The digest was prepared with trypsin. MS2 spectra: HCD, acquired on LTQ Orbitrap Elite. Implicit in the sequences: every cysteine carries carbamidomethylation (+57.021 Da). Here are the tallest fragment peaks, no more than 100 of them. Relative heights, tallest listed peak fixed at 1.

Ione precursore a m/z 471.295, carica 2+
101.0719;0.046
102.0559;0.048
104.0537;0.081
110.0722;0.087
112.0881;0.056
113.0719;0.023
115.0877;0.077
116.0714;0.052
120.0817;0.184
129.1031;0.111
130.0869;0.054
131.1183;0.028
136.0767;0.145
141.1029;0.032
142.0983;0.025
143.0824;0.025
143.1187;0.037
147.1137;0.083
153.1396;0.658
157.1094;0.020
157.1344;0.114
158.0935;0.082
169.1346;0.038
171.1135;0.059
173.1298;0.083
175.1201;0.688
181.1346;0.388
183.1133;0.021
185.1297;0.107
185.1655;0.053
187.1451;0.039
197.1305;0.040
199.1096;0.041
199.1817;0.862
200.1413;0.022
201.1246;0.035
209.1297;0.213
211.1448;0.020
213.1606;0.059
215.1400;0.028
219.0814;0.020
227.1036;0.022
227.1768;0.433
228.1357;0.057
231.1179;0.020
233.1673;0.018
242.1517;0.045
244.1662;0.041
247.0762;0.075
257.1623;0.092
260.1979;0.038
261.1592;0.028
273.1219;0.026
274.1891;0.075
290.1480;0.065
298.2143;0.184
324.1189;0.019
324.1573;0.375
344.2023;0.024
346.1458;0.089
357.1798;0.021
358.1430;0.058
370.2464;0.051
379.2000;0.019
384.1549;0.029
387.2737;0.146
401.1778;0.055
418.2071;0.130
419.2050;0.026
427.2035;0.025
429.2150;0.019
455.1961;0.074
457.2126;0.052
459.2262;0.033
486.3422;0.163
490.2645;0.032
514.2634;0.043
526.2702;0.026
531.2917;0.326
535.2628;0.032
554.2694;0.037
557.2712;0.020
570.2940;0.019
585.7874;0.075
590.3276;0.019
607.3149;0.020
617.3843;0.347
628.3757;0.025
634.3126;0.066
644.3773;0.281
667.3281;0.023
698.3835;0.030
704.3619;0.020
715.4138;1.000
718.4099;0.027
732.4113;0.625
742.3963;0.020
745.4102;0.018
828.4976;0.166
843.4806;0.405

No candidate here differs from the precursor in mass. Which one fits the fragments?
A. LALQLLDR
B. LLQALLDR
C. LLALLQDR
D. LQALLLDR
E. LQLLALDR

Candidate C: LLALLQDR. Looking at matched b and y ions, we get 6 for A, 5 for B, 9 for C, 4 for D and 4 for E.

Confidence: 0.99
Peaks accounted for:
715.4138  y6
199.1817  a2
175.1201  y1
227.1768  b2
531.2917  y4
644.3773  y5
298.2143  b3
828.4976  y7
418.2071  y3
158.0935  y1-NH3
290.1480  y2
112.0881  imm R-NH3
401.1778  y3-NH3
101.0719  imm Q
514.2634  y4-NH3
698.3835  y6-NH3
273.1219  y2-NH3
357.1798  internal LQD
157.1094  y1-H2O